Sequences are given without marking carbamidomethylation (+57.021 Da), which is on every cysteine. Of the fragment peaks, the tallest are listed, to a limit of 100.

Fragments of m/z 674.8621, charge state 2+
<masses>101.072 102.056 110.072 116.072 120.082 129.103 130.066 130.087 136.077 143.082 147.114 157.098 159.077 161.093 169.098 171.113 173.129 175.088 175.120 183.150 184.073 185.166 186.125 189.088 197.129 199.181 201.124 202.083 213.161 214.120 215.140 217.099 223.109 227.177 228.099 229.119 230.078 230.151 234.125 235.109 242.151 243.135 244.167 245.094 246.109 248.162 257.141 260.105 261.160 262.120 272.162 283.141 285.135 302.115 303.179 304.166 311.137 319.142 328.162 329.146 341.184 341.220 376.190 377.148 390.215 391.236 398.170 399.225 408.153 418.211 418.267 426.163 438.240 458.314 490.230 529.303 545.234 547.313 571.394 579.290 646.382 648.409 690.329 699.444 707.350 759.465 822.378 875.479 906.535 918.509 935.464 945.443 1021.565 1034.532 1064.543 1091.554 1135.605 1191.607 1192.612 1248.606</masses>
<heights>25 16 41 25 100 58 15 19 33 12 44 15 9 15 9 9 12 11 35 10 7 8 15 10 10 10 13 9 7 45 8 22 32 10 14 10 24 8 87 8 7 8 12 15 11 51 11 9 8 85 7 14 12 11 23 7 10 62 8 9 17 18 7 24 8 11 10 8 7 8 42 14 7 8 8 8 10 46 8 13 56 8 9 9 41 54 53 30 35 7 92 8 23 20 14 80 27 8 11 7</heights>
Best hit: GGVNDFLVEGITK
Reliability: 99%
Theoretical neutral mass: 1347.7034 Da | Backbone bonds with an ion: 9 of 12 | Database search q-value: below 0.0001 | Source protein: Nif3p (NIF3, A0A1D8PMG0)
What each peak is:
mz,ion
120.082,imm. F
129.103,y1-H2O
646.382,y6
759.465,y7
248.162,y2
547.313,y5
214.120,b3
147.114,y1
418.267,y4
906.535,y8
1135.605,y10
377.148,int(NDF)
1021.565,y9
130.087,y1-NH3
102.056,imm. E
186.125,a3
426.163,b5-NH3
311.137,b4-NH3
329.146,int(VND)
399.225,int(LVEG)
490.230,int(NDFL)
230.151,y2-H2O
328.162,b4
529.303,y5-H2O
272.162,int(GIT)
376.190,int(DFL)

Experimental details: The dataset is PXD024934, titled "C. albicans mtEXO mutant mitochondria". Sample from Candida albicans. Experimental condition: material: isolated mitochondria; extract: FASP trypsin digest. Proteolysis: trypsin. The instrument was LTQ Orbitrap Elite, and the fragmentation method was HCD.